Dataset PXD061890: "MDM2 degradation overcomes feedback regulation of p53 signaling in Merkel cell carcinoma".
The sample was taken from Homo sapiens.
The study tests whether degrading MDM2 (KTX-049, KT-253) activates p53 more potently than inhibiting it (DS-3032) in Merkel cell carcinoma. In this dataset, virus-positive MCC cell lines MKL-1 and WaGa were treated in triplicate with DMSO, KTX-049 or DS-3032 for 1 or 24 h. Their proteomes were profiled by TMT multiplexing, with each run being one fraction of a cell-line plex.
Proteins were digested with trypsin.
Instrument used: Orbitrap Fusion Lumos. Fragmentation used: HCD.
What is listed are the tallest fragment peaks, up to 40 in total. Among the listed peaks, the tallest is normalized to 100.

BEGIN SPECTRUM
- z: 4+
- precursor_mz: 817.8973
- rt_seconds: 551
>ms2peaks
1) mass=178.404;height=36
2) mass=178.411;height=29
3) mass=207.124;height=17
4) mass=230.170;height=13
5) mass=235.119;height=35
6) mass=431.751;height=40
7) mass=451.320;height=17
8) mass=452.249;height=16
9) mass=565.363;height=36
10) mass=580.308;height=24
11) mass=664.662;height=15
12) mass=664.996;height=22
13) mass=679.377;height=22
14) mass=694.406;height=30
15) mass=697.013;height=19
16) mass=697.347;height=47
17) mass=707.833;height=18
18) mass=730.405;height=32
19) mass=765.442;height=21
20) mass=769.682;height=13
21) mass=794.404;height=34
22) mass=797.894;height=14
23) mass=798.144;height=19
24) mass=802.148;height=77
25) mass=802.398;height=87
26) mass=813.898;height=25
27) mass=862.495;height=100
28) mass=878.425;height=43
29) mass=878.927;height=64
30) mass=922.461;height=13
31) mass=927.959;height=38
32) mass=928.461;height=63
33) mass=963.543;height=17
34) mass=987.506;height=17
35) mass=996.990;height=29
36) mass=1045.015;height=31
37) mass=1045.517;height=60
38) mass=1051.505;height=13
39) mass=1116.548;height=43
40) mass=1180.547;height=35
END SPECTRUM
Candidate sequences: {"(tmtpro)-M(ox)QVDQEEPHVEEQQQQTPAENK(tmtpro) and a sodium ion in place of a proton (+21.982 Da), position not fixed by the fragments": "90%"}
Species: Homo sapiens; Precursor neutral mass: 3267.560 Da
Annotated peaks: 862.495 y5; 878.927 y12^2+ isotope; 928.461 y13^2+ isotope; 1045.517 y15^2+ isotope; 1116.548 b7-CH4SO; 878.425 y12^2+; 431.751 y5^2+; 927.959 y13^2+; 565.363 y2; 235.119 internal PH; 1180.547 b7; 794.404 b4; 730.405 b4-CH4SO; 1045.015 y15^2+; 694.406 y3; 813.898 y11^2+; 580.308 b2; 664.996 y14^3+ isotope; 679.377 b3; 765.442 y4; 697.013 y15^3+; 707.833 b9^2+; 207.124 internal PH-CO; 963.543 y6; 987.506 b6-CH4SO; 451.320 y1; 452.249 b1; 664.662 y14^3+; 922.461 b5; 1051.505 b6